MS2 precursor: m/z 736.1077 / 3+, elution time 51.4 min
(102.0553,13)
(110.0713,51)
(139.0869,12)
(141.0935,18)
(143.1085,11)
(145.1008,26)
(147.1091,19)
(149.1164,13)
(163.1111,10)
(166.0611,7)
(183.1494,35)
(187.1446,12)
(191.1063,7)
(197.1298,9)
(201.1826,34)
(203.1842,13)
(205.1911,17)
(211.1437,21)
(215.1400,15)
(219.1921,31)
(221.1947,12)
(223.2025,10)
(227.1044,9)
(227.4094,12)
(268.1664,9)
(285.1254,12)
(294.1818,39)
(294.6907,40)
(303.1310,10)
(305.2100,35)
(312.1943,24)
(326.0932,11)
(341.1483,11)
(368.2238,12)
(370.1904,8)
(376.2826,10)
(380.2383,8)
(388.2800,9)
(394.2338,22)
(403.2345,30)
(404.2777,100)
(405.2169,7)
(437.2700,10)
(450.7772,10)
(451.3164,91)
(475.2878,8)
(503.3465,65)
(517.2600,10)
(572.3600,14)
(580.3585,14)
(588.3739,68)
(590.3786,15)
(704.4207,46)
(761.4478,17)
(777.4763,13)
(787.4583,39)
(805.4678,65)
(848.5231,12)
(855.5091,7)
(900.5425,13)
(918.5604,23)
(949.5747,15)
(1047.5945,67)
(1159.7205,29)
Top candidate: (itraq8)-VVSNTIEPLTLFHK(itraq8)
Est. probability: 99%
Mods: an iTRAQ 8-plex tag on the N-terminus and an iTRAQ 8-plex tag on K14
Theoretical neutral mass: 2205.2983 Da
Error: +1.4 ppm
Explained intensity: 61%
Fragment annotation: {"y1": 451.3164, "y2": 588.3739, "y2++": 294.6907, "y3++": 368.2238, "y4": 848.5231, "y5": 949.5747, "y5++": 475.2878, "y7++": 580.3585, "b1": 404.2777, "b2": 503.3465, "b3": 590.3786, "b4": 704.4207, "b5": 805.4678, "b7": 1047.5945, "b5-H2O": 787.4583, "b6-H2O": 900.5425, "a1": 376.2826, "a5": 777.4763, "internal PL-CO": 183.1494, "internal TI-CO": 187.1446, "internal PL": 211.1437, "internal TI": 215.1400, "internal SNT": 303.1310, "Imm-E": 102.0553, "Imm-H": 110.0713, "tag ion": 305.2100}

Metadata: The material is from Capra hircus. Experimental condition: strain: Anhui white goat; material: ovary; itraq mix: prepubertal and pubertal ovaries. The protein sample was treated with trypsin for digestion. Spectra from Q Exactive HF.